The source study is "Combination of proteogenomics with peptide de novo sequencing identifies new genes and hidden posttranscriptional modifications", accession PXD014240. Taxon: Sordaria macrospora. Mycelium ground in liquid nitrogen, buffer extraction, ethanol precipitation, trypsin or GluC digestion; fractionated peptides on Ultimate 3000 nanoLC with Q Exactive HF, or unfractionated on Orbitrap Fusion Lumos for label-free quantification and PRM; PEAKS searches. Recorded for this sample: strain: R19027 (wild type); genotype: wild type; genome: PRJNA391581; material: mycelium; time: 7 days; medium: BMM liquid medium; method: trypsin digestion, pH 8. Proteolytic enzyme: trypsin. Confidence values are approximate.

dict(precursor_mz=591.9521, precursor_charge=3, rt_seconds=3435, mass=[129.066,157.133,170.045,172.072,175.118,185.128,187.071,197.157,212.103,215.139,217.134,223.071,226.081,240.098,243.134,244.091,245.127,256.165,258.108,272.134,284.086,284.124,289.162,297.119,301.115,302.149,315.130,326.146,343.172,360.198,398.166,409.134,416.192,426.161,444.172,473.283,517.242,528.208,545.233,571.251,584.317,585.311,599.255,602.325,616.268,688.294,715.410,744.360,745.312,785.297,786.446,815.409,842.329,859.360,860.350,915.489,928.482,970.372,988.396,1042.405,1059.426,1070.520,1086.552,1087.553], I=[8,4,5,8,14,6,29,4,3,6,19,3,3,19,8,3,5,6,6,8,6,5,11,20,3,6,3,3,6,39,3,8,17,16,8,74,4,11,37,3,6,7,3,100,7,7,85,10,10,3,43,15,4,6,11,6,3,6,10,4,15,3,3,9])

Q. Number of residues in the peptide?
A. A total of 16 residues.

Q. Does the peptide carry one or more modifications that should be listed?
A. No, nothing to report.

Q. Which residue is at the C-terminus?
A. Arginine, i.e. R.

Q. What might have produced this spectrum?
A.
#1 EQGEPFGNEALELANR (0.99)

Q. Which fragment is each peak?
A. internal AL-CO = 157.13 | internal GN = 172.07 | y1 = 175.12 | internal AL = 185.13 | internal GE = 187.07 | internal LE-CO = 215.14 | internal PF-CO = 217.13 | internal NE-H2O = 226.08 | b2-H2O = 240.10 | internal LE = 243.13 | internal NE = 244.09 | internal PF = 245.13 | b2 = 258.11 | y2-NH3 = 272.13 | internal GEP = 284.12 | y2 = 289.16 | b3-H2O = 297.12 | internal GNE = 301.12 | internal PFG = 302.15 | b3 = 315.13 | y3-NH3 = 343.17 | y3 = 360.20 | internal PFGN = 416.19 | b4-H2O = 426.16 | b4 = 444.17 | y4 = 473.28 | internal PFGNE = 545.23 | y5-H2O = 584.32 | y5 = 602.33 | internal PFGNEA = 616.27 | b6 = 688.29 | y6 = 715.41 | b7 = 745.31 | y7 = 786.45 | b8-NH3 = 842.33 | b8 = 859.36 | y8 = 915.49 | b9 = 988.40 | b10-NH3 = 1042.41 | y10 = 1086.55

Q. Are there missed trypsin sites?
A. None present.

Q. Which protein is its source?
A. Probable endonuclease LCL3 (SMACR_05033, A0A8S9A2R0), residues 526 to 541.